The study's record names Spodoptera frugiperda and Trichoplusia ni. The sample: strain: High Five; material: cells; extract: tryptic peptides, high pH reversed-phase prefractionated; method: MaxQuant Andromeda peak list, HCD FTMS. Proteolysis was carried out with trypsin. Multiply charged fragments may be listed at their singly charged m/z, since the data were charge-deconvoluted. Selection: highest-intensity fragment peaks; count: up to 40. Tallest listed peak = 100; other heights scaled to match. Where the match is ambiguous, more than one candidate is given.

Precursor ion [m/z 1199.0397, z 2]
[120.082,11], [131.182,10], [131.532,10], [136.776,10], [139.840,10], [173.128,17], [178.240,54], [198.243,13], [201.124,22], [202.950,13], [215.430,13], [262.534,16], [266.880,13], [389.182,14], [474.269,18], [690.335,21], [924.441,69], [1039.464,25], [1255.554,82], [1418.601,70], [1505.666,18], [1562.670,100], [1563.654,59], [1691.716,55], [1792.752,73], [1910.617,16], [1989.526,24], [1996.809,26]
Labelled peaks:
474.269 y4
690.335 y6 +SE
924.441 y8 +AY
1039.464 y9 +D
1255.554 y11 +SE
1418.601 y12 +Y
1505.666 y13 +S
1562.670 y14 +G
1691.716 y15 +E
1792.752 y16 +T
1996.809 y18 +GF
201.124 b2 +SL
173.128 a2
120.082 F immonium
Peptide call: SLVTGFTEGSYSEDAYSEAVER - secure
Mods: none | Monoisotopic mass: 2396.0656 Da | Precursor error: -0.3 ppm | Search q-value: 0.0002 | Protein: Exosome complex component RRP46 (LOC113504955, A0A7E5WSY7) | Organism: Trichoplusia ni | Observed mass: 2396.065 Da | Order taken from the database: S1-L2, V3-T4, G5-F6, S12-E13, A15-Y16, S17-E18, A19-R22